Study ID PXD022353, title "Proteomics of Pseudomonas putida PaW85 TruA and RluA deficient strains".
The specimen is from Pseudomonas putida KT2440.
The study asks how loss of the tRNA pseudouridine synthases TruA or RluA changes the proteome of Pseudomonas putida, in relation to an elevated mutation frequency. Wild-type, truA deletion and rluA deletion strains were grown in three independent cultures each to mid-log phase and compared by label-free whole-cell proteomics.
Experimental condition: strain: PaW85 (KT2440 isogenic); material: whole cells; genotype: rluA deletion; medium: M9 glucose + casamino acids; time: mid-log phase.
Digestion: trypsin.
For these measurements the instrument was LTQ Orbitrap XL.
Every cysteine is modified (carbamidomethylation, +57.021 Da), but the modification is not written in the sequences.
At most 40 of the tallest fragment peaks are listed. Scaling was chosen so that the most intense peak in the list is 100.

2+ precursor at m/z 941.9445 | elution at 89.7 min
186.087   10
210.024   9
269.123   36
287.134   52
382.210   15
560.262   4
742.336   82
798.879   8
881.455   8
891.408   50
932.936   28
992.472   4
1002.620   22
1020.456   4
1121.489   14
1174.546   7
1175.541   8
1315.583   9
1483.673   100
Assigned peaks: 560.262: y5; 891.408: y8; 1020.456: y9; 1121.489: y10; 1315.583: y12; 1483.673: y14; 742.336: y14^2+; 798.879: y15^2+; 186.087: b2; 287.134: b3; 992.472: b10; 269.123: b3-H2O; 382.210: b4-H2O; 932.936: p-H2O^2+
Likeliest peptide: GQTLPAGHTEPSFGPCAR 90%
PTMs: only the fixed ones
Monoisotopic mass: 1881.8792 Da
Precursor mass error: -2.5 ppm
Intensity explained: 88%
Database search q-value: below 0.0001
Organism: Pseudomonas putida